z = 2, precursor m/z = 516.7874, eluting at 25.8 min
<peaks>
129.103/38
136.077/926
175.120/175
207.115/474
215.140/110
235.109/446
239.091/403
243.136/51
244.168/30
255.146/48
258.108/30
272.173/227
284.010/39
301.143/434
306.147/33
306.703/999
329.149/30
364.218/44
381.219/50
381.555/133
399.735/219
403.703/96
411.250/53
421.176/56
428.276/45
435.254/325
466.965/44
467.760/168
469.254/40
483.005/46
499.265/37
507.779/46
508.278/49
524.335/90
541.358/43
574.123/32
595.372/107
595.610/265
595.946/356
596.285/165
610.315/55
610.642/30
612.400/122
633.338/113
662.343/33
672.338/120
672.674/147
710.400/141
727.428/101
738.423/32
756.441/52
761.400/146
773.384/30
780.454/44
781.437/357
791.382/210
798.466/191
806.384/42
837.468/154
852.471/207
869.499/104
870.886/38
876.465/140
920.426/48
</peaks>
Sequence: YAADAIRPR 99%
PTMs: none
Chemical formula: C45H73N15O13
Calculated monoisotopic mass: 1031.5512 Da
Mass error: +8.7 ppm
Share of listed intensity explained: 61%
Bond coverage: 8 of 8
Source protein: Probable guanine nucleotide exchange factor MCF2L2 (MCF2L2, Q86YR7)
Observed mass: 1031.560 Da
Fragment matches: [(175.120, "y1"), (272.173, "y2"), (428.276, "y3"), (541.358, "y4"), (612.400, "y5"), (306.703, "y5 2+"), (727.428, "y6"), (364.218, "y6 2+"), (798.466, "y7"), (399.735, "y7 2+"), (869.499, "y8"), (435.254, "y8 2+"), (235.109, "b2"), (306.147, "b3"), (421.176, "b4"), (761.400, "b7"), (255.146, "y2-NH3"), (411.250, "y3-NH3"), (524.335, "y4-NH3"), (595.372, "y5-NH3"), (710.400, "y6-NH3"), (780.454, "y7-H2O"), (781.437, "y7-NH3"), (852.471, "y8-NH3"), (207.115, "a2"), (507.779, "p-H2O 2+"), (508.278, "p-NH3 2+"), (258.108, "int. AAD"), (329.149, "int. AADA"), (136.077, "Y immonium")]

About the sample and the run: The sample is from Homo sapiens. Fragmentation = HCD.